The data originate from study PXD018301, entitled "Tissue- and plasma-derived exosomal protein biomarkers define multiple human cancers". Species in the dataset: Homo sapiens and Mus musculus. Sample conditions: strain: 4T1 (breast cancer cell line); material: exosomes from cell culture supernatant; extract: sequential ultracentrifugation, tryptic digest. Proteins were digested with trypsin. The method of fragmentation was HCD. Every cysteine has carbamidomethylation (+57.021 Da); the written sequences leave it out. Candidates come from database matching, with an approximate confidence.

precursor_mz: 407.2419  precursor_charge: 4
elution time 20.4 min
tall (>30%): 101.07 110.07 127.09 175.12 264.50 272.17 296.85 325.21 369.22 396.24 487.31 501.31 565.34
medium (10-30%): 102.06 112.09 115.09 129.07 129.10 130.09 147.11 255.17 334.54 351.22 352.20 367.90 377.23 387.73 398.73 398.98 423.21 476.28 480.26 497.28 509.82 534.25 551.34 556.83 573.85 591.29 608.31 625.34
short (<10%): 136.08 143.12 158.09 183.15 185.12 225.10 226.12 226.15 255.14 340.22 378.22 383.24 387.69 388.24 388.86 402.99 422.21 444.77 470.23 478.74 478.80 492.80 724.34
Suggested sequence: RRRPPQPIQQPPR (confident)
Formula: C70H120N28O17
Calculated mass: 1624.9386 Da
Precursor error: -0.1 ppm
Bond coverage: 7 of 12
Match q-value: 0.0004
Protein match: Disintegrin and metalloproteinase domain-containing protein 10 (Adam10, O35598)
Location: 723-735
Taxon: Mus musculus
Fragment matches: 101.07 imm(Q); 112.09 imm(R-NH3); 158.09 y1-NH3; 175.12 y1; 185.12 y3²⁺; 226.12 internal PQ; 226.15 b3-H2O²⁺; 264.50 b6³⁺; 272.17 y2; 296.85 b7³⁺; 334.54 b8³⁺; 351.22 y3-H2O; 352.20 y3-NH3; 369.22 y3; 377.23 b9³⁺; 387.73 b6-NH3²⁺; 396.24 b6²⁺; 402.99 prec-NH3⁴⁺; 444.77 b7²⁺; 480.26 y4-NH3; 492.80 b8-NH3²⁺; 497.28 y4; 501.31 b8²⁺; 556.83 b9-NH3²⁺; 565.34 b9²⁺; 608.31 y5-NH3; 625.34 y5